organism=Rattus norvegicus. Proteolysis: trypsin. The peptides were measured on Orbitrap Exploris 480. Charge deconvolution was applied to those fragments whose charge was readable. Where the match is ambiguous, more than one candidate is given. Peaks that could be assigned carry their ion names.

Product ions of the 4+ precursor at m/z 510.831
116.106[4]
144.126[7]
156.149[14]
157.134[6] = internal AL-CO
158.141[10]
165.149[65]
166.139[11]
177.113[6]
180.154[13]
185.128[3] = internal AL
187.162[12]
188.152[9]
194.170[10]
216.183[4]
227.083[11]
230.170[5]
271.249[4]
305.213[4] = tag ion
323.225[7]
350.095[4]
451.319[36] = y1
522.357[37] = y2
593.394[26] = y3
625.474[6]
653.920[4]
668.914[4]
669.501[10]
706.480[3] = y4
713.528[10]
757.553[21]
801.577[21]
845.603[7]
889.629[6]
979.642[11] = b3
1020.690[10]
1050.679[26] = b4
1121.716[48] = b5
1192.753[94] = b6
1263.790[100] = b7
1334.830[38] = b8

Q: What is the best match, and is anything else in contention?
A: {"(+304.21)-K(+304.21)LEAAAAALAAK(+304.21)": "very high, 99%"}

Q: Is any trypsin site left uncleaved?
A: Number missed: 1, directly after K1.

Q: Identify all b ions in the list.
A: b3, b4, b5, b6, b7 and b8.